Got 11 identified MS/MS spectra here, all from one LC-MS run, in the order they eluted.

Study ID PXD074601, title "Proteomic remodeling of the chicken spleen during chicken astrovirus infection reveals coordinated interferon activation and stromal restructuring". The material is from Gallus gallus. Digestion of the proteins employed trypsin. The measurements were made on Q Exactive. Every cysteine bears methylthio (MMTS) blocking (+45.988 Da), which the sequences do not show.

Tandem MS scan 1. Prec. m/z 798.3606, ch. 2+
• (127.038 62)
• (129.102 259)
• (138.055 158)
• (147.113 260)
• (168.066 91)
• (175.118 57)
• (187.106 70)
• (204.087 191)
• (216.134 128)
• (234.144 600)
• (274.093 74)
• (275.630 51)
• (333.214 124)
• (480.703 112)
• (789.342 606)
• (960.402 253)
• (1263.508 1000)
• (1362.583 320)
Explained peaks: 147.11: y1; 234.14: y2; 333.21: y3; 960.40: b8; 480.70: b8++; 1263.51: b11; 1362.58: b12; 129.10: y1-H2O; 216.13: y2-H2O; 789.34: precursor-H2O++; 187.11: int VS
Shortlist:
  REENTSNESTDVSK (highly likely, 90%)

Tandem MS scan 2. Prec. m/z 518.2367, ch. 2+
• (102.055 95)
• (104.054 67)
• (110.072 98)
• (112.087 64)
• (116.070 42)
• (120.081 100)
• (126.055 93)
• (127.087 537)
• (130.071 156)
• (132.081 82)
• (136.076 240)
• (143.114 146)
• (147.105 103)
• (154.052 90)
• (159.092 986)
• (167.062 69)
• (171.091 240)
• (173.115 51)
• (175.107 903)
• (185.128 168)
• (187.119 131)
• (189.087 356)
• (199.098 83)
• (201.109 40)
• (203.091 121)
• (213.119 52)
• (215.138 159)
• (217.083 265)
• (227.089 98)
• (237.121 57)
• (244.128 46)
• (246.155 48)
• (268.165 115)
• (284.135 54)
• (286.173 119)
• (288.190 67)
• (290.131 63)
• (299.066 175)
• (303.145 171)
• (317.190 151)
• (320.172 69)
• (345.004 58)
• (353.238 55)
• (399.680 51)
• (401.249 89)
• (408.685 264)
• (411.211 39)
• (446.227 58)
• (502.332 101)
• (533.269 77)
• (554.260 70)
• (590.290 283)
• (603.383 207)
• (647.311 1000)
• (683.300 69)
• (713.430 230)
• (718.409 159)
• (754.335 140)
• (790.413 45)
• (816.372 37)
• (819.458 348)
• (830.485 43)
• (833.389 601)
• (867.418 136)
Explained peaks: 246.16: y2; 317.19: y3; 533.27: y5; 590.29: y6; 647.31: y7; 833.39: y8; 816.37: y8-NH3; 408.69: y8-NH3++; 102.06: Imm-E; 104.05: Imm-M; 112.09: Imm-R-NH3; 159.09: Imm-W
Shortlist:
  AMWGGSEAAR (almost certain, 99%)
Likely co-fragmented peptide: SETDTTLIR (2+, m/z 518.27): 217.08: b2; 502.33: y4; 603.38: y5; 718.41: y6; 819.46: y7

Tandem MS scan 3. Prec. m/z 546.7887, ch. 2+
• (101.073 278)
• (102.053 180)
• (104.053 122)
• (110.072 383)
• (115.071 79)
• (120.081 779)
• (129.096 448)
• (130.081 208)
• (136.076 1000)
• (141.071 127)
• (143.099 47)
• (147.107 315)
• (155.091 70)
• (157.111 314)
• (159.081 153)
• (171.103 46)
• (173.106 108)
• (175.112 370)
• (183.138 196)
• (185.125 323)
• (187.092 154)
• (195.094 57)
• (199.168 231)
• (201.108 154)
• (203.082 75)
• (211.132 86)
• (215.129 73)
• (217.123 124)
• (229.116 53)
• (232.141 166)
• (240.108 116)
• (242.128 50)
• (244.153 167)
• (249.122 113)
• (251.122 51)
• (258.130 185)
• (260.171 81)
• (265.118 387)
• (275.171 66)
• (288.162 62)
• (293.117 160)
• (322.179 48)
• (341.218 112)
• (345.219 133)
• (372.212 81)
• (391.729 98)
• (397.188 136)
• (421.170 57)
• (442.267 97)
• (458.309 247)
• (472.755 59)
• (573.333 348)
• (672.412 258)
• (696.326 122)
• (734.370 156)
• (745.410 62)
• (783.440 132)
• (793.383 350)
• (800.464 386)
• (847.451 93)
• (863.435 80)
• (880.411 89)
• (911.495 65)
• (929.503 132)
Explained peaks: 232.14: y2; 345.22: y3; 458.31: y4; 573.33: y5; 672.41: y6; 800.46: y7; 929.50: y8; 293.12: b2; 421.17: b3; 783.44: y7-NH3; 391.73: y7-H2O++; 911.50: y8-H2O; 265.12: a2; 136.08: Imm-Y
Shortlist:
  YEQVDLIGR (almost certain, 99%)

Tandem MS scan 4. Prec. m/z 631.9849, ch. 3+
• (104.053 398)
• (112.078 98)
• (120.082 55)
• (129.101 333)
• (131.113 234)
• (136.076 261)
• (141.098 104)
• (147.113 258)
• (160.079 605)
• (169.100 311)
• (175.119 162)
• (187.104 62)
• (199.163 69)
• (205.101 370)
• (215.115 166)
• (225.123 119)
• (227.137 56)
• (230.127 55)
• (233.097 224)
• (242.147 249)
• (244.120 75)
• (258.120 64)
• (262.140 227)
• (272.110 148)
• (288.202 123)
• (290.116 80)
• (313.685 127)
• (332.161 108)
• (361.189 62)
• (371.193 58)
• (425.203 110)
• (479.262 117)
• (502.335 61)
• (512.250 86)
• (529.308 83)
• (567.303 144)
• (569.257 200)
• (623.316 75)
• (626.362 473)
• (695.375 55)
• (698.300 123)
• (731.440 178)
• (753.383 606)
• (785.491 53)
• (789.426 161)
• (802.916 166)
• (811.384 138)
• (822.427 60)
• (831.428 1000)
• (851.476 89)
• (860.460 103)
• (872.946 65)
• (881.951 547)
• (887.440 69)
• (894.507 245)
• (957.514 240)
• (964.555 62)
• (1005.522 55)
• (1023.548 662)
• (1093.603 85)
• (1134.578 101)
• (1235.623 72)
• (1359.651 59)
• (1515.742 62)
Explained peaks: 147.11: y1; 262.14: y2; 425.20: y3; 569.26: y5; 698.30: y6; 811.38: y7; 1235.62: y11; 753.38: y14++; 802.92: y15++; 831.43: y16++; 881.95: y17++; 233.10: b2; 290.12: b3; 129.10: y1-H2O; 822.43: y16-H2O++; 872.95: y17-H2O++; 205.10: a2; 104.05: Imm-M; 136.08: Imm-Y
Shortlist:
  MTGVGGRPEVVLEGSYDK (almost certain, 99%)

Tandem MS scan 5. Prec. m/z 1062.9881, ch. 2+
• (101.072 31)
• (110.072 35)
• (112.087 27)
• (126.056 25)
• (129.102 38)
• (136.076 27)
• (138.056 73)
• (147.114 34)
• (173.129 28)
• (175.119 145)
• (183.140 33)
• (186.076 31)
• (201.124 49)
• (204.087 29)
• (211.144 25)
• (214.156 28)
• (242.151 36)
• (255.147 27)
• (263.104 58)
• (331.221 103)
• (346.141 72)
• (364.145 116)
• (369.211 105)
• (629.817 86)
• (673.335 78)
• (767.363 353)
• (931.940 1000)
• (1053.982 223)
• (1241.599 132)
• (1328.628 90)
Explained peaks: 175.12: y1; 331.22: y2; 629.82: y10++; 673.34: y11++; 767.36: y13++; 931.94: y16++; 263.10: b2; 1241.60: y10-NH3; 1328.63: y11-NH3; 346.14: b3-H2O; 1053.98: precursor-H2O++; 173.13: int TV-CO; 201.12: int TV; 211.14: int PL; 101.07: Imm-Q; 112.09: Imm-R-NH3
Shortlist:
  FDTVEGMSPLAQMEEERR (highly likely, 90%)

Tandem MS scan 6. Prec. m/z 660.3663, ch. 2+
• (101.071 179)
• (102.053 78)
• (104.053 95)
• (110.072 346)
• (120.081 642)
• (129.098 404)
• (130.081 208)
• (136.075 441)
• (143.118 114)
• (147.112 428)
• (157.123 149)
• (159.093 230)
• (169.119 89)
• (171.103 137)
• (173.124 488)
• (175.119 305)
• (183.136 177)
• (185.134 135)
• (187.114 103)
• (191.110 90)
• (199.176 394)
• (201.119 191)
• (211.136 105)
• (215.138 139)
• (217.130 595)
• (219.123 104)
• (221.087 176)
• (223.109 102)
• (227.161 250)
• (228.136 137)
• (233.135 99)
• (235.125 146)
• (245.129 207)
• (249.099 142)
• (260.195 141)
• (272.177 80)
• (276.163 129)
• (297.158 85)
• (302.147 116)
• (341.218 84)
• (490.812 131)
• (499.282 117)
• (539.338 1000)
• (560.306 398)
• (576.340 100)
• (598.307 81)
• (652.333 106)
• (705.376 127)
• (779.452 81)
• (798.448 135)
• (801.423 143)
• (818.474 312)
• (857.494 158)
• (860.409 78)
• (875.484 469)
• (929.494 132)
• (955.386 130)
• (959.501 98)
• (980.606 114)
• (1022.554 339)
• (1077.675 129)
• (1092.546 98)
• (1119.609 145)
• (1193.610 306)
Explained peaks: 147.11: y1; 260.20: y2; 576.34: y5; 705.38: y6; 818.47: y7; 875.48: y8; 1022.55: y9; 1119.61: y10; 560.31: y10++; 801.42: y7-NH3; 101.07: Imm-Q; 120.08: Imm-F
Shortlist:
  SLPFGLESTQLK (almost certain, 99%)

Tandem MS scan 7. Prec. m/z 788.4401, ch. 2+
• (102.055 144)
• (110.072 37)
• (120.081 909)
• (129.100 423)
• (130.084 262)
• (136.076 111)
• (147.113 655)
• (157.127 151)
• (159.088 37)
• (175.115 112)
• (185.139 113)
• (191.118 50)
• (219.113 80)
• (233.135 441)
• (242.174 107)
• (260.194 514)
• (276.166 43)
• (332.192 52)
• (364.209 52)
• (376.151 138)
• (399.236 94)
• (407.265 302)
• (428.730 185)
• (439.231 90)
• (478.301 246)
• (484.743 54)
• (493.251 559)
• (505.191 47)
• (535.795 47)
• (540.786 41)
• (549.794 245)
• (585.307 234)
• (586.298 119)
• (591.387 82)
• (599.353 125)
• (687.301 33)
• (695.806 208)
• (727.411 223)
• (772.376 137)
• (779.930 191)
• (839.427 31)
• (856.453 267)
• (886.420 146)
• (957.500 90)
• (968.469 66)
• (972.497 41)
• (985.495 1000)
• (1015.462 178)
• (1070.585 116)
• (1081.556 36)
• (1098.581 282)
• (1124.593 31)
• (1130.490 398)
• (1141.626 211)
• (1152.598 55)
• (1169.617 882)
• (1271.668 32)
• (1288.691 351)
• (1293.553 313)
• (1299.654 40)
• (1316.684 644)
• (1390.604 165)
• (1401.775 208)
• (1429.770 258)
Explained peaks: 147.11: y1; 260.19: y2; 407.27: y3; 478.30: y4; 591.39: y5; 399.24: b3; 599.35: b5; 727.41: b6; 364.21: b6++; 856.45: b7; 428.73: b7++; 985.50: b8; 493.25: b8++; 1098.58: b9; 549.79: b9++; 1169.62: b10; 585.31: b10++; 1316.68: b11; 1429.77: b12; 130.08: y1-NH3; 1288.69: y11-H2O; 1401.78: y12-H2O; 839.43: b7-NH3; 968.47: b8-NH3; 484.74: b8-NH3++; 1081.56: b9-NH3; 540.79: b9-H2O++; 1152.60: b10-NH3; 1299.65: b11-NH3; 957.50: a8; 1070.59: a9; 1141.63: a10; 779.93: precursor-NH3++; 191.12: int AF-CO; 219.11: int AF; 102.06: Imm-E; 120.08: Imm-F
Shortlist:
  RIESLQEEIAFLK (almost certain, 99%)

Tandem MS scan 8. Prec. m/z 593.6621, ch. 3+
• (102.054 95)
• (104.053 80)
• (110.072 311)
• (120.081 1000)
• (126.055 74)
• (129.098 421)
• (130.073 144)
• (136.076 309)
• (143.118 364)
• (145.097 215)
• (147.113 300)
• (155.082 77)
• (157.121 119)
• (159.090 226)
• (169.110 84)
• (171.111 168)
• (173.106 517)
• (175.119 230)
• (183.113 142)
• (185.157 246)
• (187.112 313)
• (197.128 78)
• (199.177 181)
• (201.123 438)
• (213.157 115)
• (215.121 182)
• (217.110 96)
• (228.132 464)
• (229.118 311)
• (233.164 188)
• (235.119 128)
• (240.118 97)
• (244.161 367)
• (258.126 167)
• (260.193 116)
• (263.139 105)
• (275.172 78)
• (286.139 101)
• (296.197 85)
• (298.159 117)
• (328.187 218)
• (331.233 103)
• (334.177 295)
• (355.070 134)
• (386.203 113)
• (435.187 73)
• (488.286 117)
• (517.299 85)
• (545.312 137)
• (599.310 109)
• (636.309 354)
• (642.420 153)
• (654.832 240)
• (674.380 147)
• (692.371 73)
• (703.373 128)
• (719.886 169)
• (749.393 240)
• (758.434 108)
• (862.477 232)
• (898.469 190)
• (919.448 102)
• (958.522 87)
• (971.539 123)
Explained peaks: 175.12: y1; 674.38: y6; 898.47: y8; 599.31: y11++; 719.89: y13++; 228.13: b2; 654.83: y12-NH3++; 102.05: Imm-E; 110.07: Imm-H
Shortlist:
  LNILQEGISHSLEAVR (highly likely, 90%)

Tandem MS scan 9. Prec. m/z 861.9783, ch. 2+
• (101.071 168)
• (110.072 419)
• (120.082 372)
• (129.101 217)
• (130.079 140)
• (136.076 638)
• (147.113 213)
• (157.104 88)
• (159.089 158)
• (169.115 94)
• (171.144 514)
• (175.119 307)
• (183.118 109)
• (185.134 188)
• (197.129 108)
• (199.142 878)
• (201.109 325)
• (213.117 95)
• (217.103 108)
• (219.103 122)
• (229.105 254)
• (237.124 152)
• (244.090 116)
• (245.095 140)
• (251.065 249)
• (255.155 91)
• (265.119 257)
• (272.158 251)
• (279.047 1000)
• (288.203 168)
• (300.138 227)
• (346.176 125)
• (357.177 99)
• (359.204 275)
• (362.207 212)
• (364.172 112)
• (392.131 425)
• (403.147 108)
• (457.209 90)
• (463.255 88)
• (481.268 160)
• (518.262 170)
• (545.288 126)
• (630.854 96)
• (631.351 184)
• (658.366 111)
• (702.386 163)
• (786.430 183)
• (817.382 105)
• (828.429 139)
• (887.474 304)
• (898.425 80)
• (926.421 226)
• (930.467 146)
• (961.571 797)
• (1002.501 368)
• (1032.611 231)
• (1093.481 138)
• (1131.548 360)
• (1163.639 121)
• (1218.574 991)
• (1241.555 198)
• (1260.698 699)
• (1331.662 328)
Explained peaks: 147.11: y1; 961.57: y9; 1032.61: y10; 1163.64: y11; 1260.70: y12; 630.85: y12++; 199.14: b2; 362.21: b3; 463.26: b4; 129.10: y1-H2O; 300.14: int PMA; 518.26: int PGSYL; 136.08: Imm-Y
Shortlist:
  VVYTPMAPGSYLIAIK (highly likely, 90%)
Likely co-fragmented peptide: CELLSEDTGALWSPR (2+, m/z 861.89): 175.12: y1; 279.05: b2; 359.20: y3; 392.13: b3; 658.37: y5; 786.43: y7; 887.47: y8; 1002.50: y9; 1131.55: y10; 1218.57: y11; 1331.66: y12

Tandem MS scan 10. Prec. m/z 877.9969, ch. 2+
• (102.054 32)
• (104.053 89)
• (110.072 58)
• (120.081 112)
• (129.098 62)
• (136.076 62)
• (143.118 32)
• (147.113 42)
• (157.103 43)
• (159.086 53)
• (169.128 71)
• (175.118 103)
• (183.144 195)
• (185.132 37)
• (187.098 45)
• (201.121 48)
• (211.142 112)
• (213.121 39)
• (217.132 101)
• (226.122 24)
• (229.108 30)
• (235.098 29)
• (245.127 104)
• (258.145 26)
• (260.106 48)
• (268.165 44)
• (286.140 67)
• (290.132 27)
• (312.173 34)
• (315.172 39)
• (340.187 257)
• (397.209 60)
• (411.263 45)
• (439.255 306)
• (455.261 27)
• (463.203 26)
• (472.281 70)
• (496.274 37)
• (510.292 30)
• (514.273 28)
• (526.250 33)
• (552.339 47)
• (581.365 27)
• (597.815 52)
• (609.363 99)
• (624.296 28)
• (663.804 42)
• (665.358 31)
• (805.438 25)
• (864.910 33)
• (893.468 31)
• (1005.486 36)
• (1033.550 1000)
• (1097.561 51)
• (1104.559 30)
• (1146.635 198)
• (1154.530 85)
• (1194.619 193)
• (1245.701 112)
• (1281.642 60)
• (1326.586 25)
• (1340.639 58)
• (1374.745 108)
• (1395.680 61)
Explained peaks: 175.12: y1; 1033.55: y9; 1146.64: y10; 1245.70: y11; 1374.75: y12; 268.17: b3; 510.29: b5; 609.36: b6; 455.26: y4-NH3; 143.12: a2; 581.37: a6; 340.19: int PIE; 439.26: int PIEV; 463.20: int PMAY; 552.34: int PIEVI; 102.05: Imm-E; 104.05: Imm-M; 136.08: Imm-Y
Shortlist:
  GIPIEVIPMAYVPVTR (highly likely, 90%)

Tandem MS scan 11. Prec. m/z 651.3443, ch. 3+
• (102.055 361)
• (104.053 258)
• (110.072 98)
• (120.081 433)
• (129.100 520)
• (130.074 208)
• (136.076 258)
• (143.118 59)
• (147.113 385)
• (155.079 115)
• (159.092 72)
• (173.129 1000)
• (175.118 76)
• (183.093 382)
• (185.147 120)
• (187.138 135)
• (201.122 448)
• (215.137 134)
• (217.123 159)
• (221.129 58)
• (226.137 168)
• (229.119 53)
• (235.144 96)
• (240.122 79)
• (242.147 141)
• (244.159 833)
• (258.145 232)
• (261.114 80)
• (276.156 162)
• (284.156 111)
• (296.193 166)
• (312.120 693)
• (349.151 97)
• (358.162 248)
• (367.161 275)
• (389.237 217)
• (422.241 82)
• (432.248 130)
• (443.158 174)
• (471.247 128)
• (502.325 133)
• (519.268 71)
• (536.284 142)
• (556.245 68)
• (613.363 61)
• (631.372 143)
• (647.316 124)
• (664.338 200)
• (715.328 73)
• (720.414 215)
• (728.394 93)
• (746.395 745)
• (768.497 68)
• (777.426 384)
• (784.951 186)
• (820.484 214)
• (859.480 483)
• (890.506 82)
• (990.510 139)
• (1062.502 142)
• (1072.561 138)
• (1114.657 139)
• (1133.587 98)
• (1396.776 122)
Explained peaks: 147.11: y1; 422.24: y3; 536.28: y4; 664.34: y5; 777.43: y6; 890.51: y7; 1133.59: y9; 201.12: b2; 1062.50: b9; 258.15: y2-NH3; 647.32: y5-NH3; 173.13: a2; 102.06: Imm-E; 120.08: Imm-F
Shortlist:
  SLFDKEVNEIIQNFQK (almost certain, 99%)